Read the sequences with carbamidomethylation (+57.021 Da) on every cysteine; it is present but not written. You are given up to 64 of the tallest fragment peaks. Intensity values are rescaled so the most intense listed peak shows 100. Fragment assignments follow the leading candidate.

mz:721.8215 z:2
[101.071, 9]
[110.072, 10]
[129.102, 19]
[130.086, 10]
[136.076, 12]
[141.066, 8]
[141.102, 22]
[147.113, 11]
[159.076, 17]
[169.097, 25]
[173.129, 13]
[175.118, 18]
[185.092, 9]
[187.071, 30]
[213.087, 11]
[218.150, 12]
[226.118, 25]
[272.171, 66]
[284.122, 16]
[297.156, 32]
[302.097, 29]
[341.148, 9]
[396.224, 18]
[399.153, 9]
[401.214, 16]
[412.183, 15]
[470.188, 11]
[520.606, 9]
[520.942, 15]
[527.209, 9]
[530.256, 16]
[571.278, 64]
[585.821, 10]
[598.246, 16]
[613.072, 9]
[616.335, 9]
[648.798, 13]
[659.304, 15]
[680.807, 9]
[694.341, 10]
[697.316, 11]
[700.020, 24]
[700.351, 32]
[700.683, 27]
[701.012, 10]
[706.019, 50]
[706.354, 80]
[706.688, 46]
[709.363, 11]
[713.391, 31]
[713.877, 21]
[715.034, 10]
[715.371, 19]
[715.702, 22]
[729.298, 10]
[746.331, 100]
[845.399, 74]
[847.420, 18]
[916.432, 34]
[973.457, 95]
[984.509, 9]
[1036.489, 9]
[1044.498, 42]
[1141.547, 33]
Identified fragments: 175.118 is y1 +R, 272.171 is y2 +P, 401.214 is y3 +E, 530.256 is y4 +E, 659.304 is y5 +E, 746.331 is y6 +S, 845.399 is y7 +V, 916.432 is y8 +A, 973.457 is y9 +G, 1044.498 is y10 +A, 1141.547 is y11 +P, 571.278 is y11++, 187.071 is b2 +GE, 302.097 is b3 +D, 399.153 is b4 +P, 470.188 is b5 +A, 527.209 is b6 +G, 598.246 is b7 +A, 697.316 is b8 +V, 729.298 is y6-NH3, 159.076 is a2, 141.102 is PA-CO internal, 169.097 is PA internal, 185.092 is DP-CO internal, 213.087 is DP internal, 226.118 is PAG internal, 284.122 is DPA internal, 297.156 is PAGA internal, 341.148 is DPAG internal, 396.224 is PAGAV internal
ID: GEDPAGAVSEEEPR
Conf.: 99%
Modifications: none | Theoretical neutral mass: 1441.6321 Da | Precursor error: -2.5 ppm | Backbone bonds with an ion: 12 of 13 | Protein: R3H and coiled-coil domain-containing protein 1 (R3hcc1, Q8BSI6) | Protein positions: 159-172 | Measured neutral mass: 1441.628 Da

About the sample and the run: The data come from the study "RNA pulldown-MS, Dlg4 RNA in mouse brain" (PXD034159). Sample: Mus musculus. Enzyme: trypsin. The measurements were made on Q Exactive HF.